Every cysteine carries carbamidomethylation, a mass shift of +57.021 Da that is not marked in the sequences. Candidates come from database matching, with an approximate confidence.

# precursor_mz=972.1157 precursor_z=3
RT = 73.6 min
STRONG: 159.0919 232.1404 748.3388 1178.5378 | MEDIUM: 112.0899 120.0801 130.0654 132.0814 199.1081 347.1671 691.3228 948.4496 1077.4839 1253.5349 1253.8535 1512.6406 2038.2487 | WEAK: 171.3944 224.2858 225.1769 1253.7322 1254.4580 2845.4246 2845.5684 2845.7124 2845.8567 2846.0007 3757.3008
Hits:
  TPEYNELFSGDPTWVTESIGGMGVDGR (prob. 90%)
Elemental formula: C127H188N32O45S
Precursor error: +4.3 ppm
Matched intensity: 79%
Backbone bonds with an ion: 9 of 26
Protein: Formate acetyltransferase (TPE_1458, S5ZZY6)
Measured neutral mass: 2913.325 Da
Fragment annotation: imm(F) = 120.0801 | imm(W) = 159.0919 | b2 = 199.1081 | y2 = 232.1404 | y3 = 347.1671 | y7 = 691.3228 | y8 = 748.3388 | y10 = 948.4496 | y11 = 1077.4839 | y12 = 1178.5378 | b11 = 1253.5349

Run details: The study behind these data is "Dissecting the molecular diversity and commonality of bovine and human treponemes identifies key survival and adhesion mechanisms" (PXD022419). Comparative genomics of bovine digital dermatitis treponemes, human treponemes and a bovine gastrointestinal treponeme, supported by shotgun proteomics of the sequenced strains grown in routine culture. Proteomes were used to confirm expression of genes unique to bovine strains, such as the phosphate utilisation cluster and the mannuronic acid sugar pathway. Conditions of this sample: organism: Treponema pedis; material: cell pellet. Cleaved with trypsin. The peptides were measured on Q Exactive.